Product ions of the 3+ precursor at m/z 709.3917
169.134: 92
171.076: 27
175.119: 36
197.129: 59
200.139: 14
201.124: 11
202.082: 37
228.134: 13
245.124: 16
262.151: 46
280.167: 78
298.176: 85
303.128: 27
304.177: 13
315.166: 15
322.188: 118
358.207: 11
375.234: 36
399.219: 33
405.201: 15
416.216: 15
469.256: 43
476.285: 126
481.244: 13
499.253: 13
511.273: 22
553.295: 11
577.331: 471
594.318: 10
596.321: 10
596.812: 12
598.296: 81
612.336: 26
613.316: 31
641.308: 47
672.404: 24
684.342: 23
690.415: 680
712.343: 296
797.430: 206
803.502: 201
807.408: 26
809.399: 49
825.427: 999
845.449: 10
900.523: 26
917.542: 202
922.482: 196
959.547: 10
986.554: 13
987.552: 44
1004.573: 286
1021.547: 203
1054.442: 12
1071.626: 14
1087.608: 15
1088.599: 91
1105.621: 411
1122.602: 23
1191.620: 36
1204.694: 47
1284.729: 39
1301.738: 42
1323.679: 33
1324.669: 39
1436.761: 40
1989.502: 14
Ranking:
1. ALHFEGGLPVTSNLLTTISR, 99%
Chemical formula: C95H156N26O29
Calculated monoisotopic mass: 2125.1532 Da
Error: +0.1 ppm
Cleavages seen: 16 of 19
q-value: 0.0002
Source protein: Dolichyl-diphosphooligosaccharide--protein glycosyltransferase subunit 2 (LOC113496346, A0A7E5VSK8)
Residues: 189-208
Taxon: Trichoplusia ni
Neutral mass: 2125.153 Da
Residues the ladder does not order: A1-H3
Fragment matches: 169.134 -> int. PV-CO | 175.119 -> y1+ | 197.129 -> int. PV | 200.139 -> int. NL-CO | 201.124 -> int. VT | 202.082 -> int. SN | 228.134 -> int. NL | 245.124 -> y2-NH3+ | 262.151 -> y2+ | 280.167 -> y5-H2O++ | 298.176 -> int. PVT | 303.128 -> int. TSN | 304.177 -> b3-H2O+ | 315.166 -> int. SNL | 322.188 -> b3+ | 358.207 -> y3-NH3+ | 375.234 -> y3+ | 416.216 -> int. TSNL | 469.256 -> b4+ | 476.285 -> y4+ | 499.253 -> int. PVTSN | 511.273 -> b10++ | 577.331 -> y5+ | 596.321 -> b12-H2O++ | 598.296 -> b5+ | 612.336 -> int. PVTSNL | 672.404 -> y6-H2O+ | 684.342 -> a7+ | 690.415 -> y6+ | 712.343 -> b7+ | 797.430 -> a8+ | 803.502 -> y7+ | 807.408 -> b8-H2O+ | 825.427 -> b8+ | 900.523 -> y8-NH3+ | 917.542 -> y8+ | 922.482 -> b9+ | 986.554 -> y9-H2O+ | 987.552 -> y9-NH3+ | 1004.573 -> y9+ | 1021.547 -> b10+ | 1087.608 -> y10-H2O+ | 1088.599 -> y10-NH3+ | 1105.621 -> y10+ | 1122.602 -> b11+ | 1191.620 -> b12-H2O+ | 1204.694 -> y11+ | 1284.729 -> y12-NH3+ | 1301.738 -> y12+ | 1323.679 -> b13+ | 1436.761 -> b14+

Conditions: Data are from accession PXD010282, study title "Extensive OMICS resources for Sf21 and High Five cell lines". The study covers Spodoptera frugiperda and Trichoplusia ni. The sample: strain: High Five; material: cells; extract: tryptic peptides, high pH reversed-phase prefractionated; method: MaxQuant Andromeda peak list, HCD FTMS. The enzyme used for digestion was trypsin. Fragment peaks have been charge-reduced to 1+ wherever their charge could be determined.